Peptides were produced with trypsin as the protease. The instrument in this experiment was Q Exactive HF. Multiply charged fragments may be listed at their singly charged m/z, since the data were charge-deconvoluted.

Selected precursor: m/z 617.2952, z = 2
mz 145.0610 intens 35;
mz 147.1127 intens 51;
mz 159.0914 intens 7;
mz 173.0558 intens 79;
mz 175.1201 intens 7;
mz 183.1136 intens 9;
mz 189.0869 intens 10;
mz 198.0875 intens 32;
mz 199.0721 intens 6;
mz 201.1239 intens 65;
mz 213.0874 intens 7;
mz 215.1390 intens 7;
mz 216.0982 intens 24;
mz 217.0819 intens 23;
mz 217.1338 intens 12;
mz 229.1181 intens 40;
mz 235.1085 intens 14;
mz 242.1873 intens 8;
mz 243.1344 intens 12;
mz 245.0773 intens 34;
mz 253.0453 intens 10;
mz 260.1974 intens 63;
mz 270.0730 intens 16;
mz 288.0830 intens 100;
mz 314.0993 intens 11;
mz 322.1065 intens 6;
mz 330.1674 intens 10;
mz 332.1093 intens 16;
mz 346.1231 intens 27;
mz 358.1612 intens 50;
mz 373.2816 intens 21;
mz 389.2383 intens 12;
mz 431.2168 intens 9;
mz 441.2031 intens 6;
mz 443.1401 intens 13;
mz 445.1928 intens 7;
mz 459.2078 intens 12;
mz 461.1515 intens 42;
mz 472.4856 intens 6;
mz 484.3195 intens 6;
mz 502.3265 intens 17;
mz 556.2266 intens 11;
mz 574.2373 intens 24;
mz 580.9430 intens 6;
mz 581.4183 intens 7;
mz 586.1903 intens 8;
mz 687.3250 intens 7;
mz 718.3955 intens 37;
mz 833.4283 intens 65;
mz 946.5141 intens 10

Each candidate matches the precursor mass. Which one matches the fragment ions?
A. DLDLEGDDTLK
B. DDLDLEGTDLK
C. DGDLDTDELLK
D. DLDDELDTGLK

Select C (DGDLDTDELLK).

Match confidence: 0.99
Annotation: 147.1127 y1 | 260.1974 y2 | 373.2816 y3 | 502.3265 y4 | 718.3955 y6 | 833.4283 y7 | 946.5141 y8 | 173.0558 b2 | 288.0830 b3 | 242.1873 y2-H2O | 484.3195 y4-H2O | 270.0730 b3-H2O | 145.0610 a2 | 189.0869 DT-CO internal | 199.0721 DT-H2O internal | 201.1239 DL-CO internal | 215.1390 EL-CO internal | 217.0819 DT internal | 229.1181 DL internal | 243.1344 EL internal | 245.0773 DE internal | 314.0993 DTD-H2O internal | 330.1674 LDT internal | 332.1093 DTD internal | 346.1231 TDE internal | 358.1612 DEL internal | 445.1928 DLDT internal | 459.2078 TDEL internal | 461.1515 DTDE internal